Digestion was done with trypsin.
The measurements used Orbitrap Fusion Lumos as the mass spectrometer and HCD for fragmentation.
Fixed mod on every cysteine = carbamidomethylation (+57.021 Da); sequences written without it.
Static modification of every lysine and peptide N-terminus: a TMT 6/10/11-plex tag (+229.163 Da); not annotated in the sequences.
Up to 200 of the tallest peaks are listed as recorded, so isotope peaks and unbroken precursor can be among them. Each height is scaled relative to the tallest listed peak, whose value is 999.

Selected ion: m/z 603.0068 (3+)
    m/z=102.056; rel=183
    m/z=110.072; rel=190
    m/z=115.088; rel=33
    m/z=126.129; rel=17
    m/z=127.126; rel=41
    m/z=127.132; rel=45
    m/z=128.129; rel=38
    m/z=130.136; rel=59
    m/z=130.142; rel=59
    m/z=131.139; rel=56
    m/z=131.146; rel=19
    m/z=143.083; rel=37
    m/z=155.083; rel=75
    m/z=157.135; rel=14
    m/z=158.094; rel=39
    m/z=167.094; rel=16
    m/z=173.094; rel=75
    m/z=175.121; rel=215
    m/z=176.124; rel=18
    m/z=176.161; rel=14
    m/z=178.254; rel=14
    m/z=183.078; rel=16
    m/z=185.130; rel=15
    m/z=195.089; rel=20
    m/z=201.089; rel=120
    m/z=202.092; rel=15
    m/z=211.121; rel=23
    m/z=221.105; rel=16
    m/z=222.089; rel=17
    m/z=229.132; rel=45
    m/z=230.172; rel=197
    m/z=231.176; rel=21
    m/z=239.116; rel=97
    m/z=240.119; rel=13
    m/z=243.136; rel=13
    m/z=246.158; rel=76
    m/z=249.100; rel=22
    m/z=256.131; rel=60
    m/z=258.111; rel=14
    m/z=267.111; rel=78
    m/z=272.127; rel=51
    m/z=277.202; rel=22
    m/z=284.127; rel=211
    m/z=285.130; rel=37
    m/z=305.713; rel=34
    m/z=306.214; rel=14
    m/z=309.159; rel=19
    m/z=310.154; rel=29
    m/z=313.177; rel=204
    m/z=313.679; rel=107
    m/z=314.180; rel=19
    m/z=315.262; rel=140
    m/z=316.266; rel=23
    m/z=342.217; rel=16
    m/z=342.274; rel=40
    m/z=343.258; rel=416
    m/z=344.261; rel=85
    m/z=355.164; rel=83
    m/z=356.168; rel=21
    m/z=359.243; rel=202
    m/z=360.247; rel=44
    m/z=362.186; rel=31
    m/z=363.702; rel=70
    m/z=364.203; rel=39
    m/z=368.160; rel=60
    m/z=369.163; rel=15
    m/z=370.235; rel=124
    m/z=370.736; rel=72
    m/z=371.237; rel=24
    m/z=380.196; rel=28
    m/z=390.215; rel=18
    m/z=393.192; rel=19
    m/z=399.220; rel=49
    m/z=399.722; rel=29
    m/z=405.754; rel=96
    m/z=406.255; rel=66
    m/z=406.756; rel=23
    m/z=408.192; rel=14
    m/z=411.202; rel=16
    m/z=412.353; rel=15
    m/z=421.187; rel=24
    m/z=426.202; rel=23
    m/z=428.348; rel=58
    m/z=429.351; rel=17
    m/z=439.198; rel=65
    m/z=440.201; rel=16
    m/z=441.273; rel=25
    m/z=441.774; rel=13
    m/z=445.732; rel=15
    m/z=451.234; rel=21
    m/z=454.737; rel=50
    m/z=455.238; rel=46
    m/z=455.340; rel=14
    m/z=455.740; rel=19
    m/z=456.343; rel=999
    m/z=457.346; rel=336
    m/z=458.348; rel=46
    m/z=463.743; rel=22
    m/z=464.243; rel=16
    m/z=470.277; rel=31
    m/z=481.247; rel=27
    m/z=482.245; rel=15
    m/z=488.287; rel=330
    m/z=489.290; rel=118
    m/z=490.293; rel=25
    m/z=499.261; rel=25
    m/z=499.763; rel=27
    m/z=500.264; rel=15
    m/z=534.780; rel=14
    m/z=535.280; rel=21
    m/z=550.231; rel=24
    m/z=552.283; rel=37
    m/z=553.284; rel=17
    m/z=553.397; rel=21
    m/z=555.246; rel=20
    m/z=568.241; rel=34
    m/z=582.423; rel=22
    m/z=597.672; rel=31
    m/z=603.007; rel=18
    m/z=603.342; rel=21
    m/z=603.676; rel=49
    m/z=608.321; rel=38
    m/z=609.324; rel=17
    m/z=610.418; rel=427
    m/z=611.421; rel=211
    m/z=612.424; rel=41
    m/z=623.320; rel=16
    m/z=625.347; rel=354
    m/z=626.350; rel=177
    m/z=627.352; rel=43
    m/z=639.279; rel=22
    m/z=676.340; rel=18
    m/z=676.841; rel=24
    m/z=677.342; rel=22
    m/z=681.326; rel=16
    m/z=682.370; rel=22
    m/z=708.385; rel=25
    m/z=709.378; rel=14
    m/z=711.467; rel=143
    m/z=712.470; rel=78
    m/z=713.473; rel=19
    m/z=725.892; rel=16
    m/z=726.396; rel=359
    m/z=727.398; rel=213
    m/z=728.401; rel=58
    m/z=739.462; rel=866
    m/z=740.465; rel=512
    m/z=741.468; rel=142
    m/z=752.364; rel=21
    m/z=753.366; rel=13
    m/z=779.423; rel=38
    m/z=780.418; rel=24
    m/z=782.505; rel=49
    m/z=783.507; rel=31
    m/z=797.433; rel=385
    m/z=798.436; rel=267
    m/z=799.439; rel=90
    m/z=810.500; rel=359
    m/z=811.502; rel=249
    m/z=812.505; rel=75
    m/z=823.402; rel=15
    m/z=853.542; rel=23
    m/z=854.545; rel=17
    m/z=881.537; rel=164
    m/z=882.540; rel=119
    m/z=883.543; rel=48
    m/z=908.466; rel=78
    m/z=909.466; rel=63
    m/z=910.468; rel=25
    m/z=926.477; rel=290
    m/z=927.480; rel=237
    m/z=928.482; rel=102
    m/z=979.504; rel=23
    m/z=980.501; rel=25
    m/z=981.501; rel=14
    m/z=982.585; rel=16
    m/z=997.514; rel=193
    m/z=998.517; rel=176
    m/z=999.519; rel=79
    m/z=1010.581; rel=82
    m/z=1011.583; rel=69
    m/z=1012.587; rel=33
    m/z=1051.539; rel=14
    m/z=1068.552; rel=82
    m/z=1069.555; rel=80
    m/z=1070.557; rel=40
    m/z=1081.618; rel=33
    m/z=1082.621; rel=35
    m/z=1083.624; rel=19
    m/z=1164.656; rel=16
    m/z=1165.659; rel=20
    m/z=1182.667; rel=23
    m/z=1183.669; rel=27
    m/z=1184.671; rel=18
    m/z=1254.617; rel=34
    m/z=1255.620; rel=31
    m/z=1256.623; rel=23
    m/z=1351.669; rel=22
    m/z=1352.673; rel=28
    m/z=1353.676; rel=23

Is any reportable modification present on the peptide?
No, there is none to report.

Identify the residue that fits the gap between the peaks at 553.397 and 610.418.
The interval measures 57.021 and matches glycine (G), residue mass 57.021.

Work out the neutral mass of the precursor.
The calculation (m/z − 1.00728) × 3 returns 1805.999 Da.

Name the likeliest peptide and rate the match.
  ILPGEAAEATHELAR 99%

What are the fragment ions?
E immonium at 102.056 | H immonium at 110.072 | internal AA-CO at 115.088 | reporter at 126.129 | reporter at 127.126 | reporter at 127.132 | reporter at 128.129 | reporter at 130.136 | reporter at 130.142 | reporter at 131.139 | reporter at 131.146 | internal AA at 143.083 | internal PG at 155.083 | internal LA-CO at 157.135 | y1-NH3 at 158.094 | internal AT at 173.094 | y1 at 175.121 | y1 isotope at 176.124 | internal EA-H2O at 183.078 | internal LA at 185.130 | internal EA at 201.089 | internal EA isotope at 202.092 | internal TH-CO at 211.121 | internal TH-H2O at 221.105 | y2-NH3 at 229.132 | cleaved tag at 230.172 | cleaved tag isotope at 231.176 | internal TH at 239.116 | internal TH isotope at 240.119 | internal EL at 243.136 | y2 at 246.158 | internal HE-H2O at 249.100 | internal GEA at 258.111 | internal HE at 267.111 | internal EAA at 272.127 | internal PGE at 284.127 | internal PGE isotope at 285.130 | internal ATH at 310.154 | y5++ at 313.177 | y5++ isotope at 313.679 | y5++ 2nd isotope at 314.180 | a1 at 315.262 | a1 isotope at 316.266 | y3-NH3 at 342.217 | b1 at 343.258 | b1 isotope at 344.261 | internal PGEA at 355.164 | internal PGEA isotope at 356.168 | y3 at 359.243 | y3 isotope at 360.247 | internal HEL-H2O at 362.186 | y6++ at 363.702 | y6++ isotope at 364.203 | internal THE at 368.160 | internal THE isotope at 369.163 | internal HEL at 380.196 | y7-H2O++ at 390.215 | y7++ at 399.220 | y7++ isotope at 399.722 | internal PGEAA at 426.202 | a2 at 428.348 | a2 isotope at 429.351 | internal EATH at 439.198 | internal EATH isotope at 440.201 | internal HELA at 451.234 | y8-H2O++ at 454.737 | y8-H2O++ isotope at 455.238 | y8-H2O++ 2nd isotope at 455.740 | b2 at 456.343 | b2 isotope at 457.346 | b2 2nd isotope at 458.348 | y8++ at 463.743 | y8++ isotope at 464.243 | y4-H2O at 470.277 | internal THEL at 481.247 | y4 at 488.287 | y4 isotope at 489.290 | y4 2nd isotope at 490.293 | y9++ at 499.261 | y9++ isotope at 499.763 | y9++ 2nd isotope at 500.264 | y10++ at 534.780 | b3 at 553.397 | internal PGEAAE at 555.246 | a4 at 582.423 | prec+++ at 603.007 | prec+++ isotope at 603.342 | y5-NH3 at 608.321 | y5-NH3 isotope at 609.324 | b4 at 610.418 | b4 isotope at 611.421 | b4 2nd isotope at 612.424 | y5 at 625.347 | y5 isotope at 626.350 | y5 2nd isotope at 627.352 | y13++ at 676.340 | y13++ isotope at 676.841 | y13++ 2nd isotope at 677.342 | y6-H2O at 708.385 | a5 at 711.467 | a5 isotope at 712.470 | a5 2nd isotope at 713.473 | y6 at 726.396 | y6 isotope at 727.398 | y6 2nd isotope at 728.401 | b5 at 739.462 | b5 isotope at 740.465 | b5 2nd isotope at 741.468 | y7-H2O at 779.423 | a6 at 782.505 | a6 isotope at 783.507 | y7 at 797.433 | y7 isotope at 798.436 | y7 2nd isotope at 799.439 | b6 at 810.500 | b6 isotope at 811.502 | b6 2nd isotope at 812.505 | a7 at 853.542 | a7 isotope at 854.545 | b7 at 881.537 | b7 isotope at 882.540 | b7 2nd isotope at 883.543 | y8-H2O at 908.466 | y8-H2O isotope at 909.466 | y8-H2O 2nd isotope at 910.468 | y8 at 926.477 | y8 isotope at 927.480 | y8 2nd isotope at 928.482 | y9-H2O at 979.504 | y9-H2O isotope at 980.501 | y9-H2O 2nd isotope at 981.501 | a8 at 982.585 | y9 at 997.514 | y9 isotope at 998.517 | y9 2nd isotope at 999.519 | b8 at 1010.581 | b8 isotope at 1011.583 | b8 2nd isotope at 1012.587 | y10 at 1068.552 | y10 isotope at 1069.555 | y10 2nd isotope at 1070.557 | b9 at 1081.618 | b9 isotope at 1082.621 | b9 2nd isotope at 1083.624 | b10-H2O at 1164.656 | b10-H2O isotope at 1165.659 | b10 at 1182.667 | b10 isotope at 1183.669 | b10 2nd isotope at 1184.671 | y12 at 1254.617 | y12 isotope at 1255.620 | y12 2nd isotope at 1256.623 | y13 at 1351.669 | y13 isotope at 1352.673 | y13 2nd isotope at 1353.676

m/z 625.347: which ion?
It is y5 at m/z 625.347: the last 5 residues (HELAR), charge 1+.

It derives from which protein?
Electron transfer flavoprotein subunit beta (Dhaf_2862, B8FXG6), residues 234 to 248.